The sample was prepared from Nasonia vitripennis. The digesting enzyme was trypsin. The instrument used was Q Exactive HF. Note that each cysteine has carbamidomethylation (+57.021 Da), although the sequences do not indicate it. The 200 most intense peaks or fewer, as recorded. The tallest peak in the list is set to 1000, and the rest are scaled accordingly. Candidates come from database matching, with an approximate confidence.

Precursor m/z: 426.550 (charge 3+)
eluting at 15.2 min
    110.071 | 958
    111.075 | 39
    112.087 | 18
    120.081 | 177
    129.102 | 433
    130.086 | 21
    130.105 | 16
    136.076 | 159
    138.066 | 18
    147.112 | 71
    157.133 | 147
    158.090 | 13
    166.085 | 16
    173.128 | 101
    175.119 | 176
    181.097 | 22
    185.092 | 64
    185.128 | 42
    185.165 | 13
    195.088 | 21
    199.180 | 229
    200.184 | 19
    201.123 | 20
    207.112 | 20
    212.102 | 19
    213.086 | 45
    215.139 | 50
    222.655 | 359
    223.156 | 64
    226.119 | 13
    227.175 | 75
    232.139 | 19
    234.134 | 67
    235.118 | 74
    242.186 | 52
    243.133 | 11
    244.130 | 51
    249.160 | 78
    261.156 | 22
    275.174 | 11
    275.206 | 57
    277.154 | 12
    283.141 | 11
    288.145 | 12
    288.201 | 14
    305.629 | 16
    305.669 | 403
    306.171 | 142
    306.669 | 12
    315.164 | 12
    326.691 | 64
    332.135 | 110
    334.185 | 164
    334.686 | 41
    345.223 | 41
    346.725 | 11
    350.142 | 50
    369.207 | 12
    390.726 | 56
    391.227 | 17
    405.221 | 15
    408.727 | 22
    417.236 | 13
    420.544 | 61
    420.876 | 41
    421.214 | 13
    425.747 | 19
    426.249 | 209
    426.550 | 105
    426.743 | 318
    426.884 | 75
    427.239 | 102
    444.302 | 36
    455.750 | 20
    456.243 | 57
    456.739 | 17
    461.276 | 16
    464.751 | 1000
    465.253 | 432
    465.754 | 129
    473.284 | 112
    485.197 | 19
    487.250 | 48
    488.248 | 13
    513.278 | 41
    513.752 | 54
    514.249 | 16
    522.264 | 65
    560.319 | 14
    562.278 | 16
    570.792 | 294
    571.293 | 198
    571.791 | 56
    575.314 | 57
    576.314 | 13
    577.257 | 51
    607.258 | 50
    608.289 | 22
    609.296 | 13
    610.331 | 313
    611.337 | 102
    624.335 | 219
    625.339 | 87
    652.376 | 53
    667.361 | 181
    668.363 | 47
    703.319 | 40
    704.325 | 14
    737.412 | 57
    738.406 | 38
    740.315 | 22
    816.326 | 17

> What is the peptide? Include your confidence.
HPDPNASDLRR
P(correct): 0.99

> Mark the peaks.
110.071 is imm H, 111.075 is imm H isotope, 112.087 is imm R-NH3, 158.090 is y1-NH3, 175.119 is y1, 185.092 is internal PD-CO, 212.102 is internal PN, 213.086 is internal PD, 222.655 is y3 2+, 223.156 is y3 2+ isotope, 235.118 is b2, 283.141 is internal PNA, 332.135 is b3-H2O, 350.142 is b3, 420.544 is precursor-H2O 3+, 420.876 is precursor-H2O 3+ isotope, 421.214 is precursor-H2O 3+ 2nd isotope, 426.550 is precursor 3+, 426.884 is precursor 3+ isotope, 444.302 is y3, 455.750 is y8-H2O 2+, 464.751 is y8 2+, 465.253 is y8 2+ isotope, 465.754 is y8 2+ 2nd isotope, 485.197 is internal PNASD, 513.752 is y9-NH3 2+, 514.249 is y9-NH3 2+ isotope, 522.264 is y9 2+, 562.278 is y10-NH3 2+, 570.792 is y10 2+, 571.293 is y10 2+ isotope, 571.791 is y10 2+ 2nd isotope, 816.326 is b8-H2O

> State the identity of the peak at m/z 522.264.
The peak at m/z 522.264 is y9 2+: the last 9 residues (DPNASDLRR), charge 2+.

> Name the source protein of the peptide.
Glycogen debranching enzyme (A0A7M7IZC2), residues 829 to 839 (not unique: other genes encoding it, 2).

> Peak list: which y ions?
y1, y3, y8, y9 and y10.